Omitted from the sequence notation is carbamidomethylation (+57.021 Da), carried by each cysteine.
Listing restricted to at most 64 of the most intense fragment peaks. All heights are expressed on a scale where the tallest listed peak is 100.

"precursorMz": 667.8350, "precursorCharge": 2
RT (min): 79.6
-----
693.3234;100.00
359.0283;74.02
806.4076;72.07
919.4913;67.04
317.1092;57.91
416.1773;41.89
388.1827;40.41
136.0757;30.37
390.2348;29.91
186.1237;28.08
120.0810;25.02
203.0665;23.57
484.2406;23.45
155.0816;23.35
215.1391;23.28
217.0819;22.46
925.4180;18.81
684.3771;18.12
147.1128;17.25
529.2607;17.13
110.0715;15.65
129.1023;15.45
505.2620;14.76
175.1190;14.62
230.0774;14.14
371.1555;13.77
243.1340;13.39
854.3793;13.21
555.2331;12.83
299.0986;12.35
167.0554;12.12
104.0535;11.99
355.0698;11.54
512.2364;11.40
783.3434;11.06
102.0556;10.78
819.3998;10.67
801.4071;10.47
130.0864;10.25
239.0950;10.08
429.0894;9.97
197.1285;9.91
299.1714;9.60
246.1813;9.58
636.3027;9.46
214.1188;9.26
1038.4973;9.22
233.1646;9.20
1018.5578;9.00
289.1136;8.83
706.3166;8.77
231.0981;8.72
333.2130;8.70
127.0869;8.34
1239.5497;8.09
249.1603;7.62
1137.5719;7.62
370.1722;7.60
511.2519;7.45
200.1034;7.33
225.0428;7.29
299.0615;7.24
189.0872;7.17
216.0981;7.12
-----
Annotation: 147.11 [y1 +K] | 246.18 [y2 +V] | 333.21 [y3 +S] | 390.23 [y4 +G] | 505.26 [y5 +D] | 636.30 [y6 +M] | 693.32 [y7 +G] | 806.41 [y8 +L] | 919.49 [y9 +L] | 1018.56 [y10 +V] | 203.07 [b2 +SD] | 317.11 [b3 +N] | 416.18 [b4 +V] | 529.26 [b5 +L] | 129.10 [y1-H2O] | 130.09 [y1-NH3] | 299.10 [b3-H2O] | 511.25 [b5-H2O] | 512.24 [b5-NH3] | 289.11 [a3] | 388.18 [a4] | 186.12 [internal-NV-CO] | 214.12 [internal-NV] | 230.08 [internal-DN] | 104.05 [immonium M]
Top hit: SDNVLLGMDGSVK, 0.99
Modifications: none; Mass error: +0.5 ppm; Explained intensity: 54%; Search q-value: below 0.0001; Protein match: non-specific serine/threonine protein kinase (pak2b, A0A8C4E3N3); Residues: 377-389; Taxon: Dicentrarchus labrax; Measured neutral mass: 1333.655 Da; Stretches of unproven order: S1-D2

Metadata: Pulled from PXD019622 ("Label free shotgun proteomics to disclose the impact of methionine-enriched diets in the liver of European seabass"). Sample: Dicentrarchus labrax. The sample: material: liver; time: 85 days of feeding. The enzyme used for digestion was trypsin. The measurements were made on Q Exactive.